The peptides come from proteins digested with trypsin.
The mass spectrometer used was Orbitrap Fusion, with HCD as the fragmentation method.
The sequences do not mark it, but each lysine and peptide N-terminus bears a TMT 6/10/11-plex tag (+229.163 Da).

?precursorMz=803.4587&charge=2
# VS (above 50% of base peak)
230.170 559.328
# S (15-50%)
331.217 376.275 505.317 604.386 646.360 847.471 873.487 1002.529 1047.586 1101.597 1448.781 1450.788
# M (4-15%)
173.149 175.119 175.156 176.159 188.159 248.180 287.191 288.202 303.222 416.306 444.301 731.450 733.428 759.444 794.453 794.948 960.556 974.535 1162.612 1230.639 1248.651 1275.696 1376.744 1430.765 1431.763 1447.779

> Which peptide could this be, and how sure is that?
  TIDSLNEVEK - 99%

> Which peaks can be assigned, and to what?
* 230.170 = intact tag
* 303.222 = a1
* 331.217 = b1
* 376.275 = y1
* 416.306 = a2
* 444.301 = b2
* 505.317 = y2
* 559.328 = b3
* 604.386 = y3
* 646.360 = b4
* 731.450 = a5
* 733.428 = y4
* 759.444 = b5
* 794.453 = p-H2O^2
* 794.948 = p-NH3^2
* 847.471 = y5
* 873.487 = b6
* 960.556 = y6
* 974.535 = a7
* 1002.529 = b7
* 1047.586 = y7
* 1101.597 = b8
* 1162.612 = y8
* 1230.639 = b9
* 1275.696 = y9

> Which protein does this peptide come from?
26S proteasome non-ATPase regulatory subunit 1 (Rpn2, Q9V3P6), residues 322 to 331.

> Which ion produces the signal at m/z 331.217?
Peak at m/z 331.217, assigned b1: the first residue (T), charge 1+.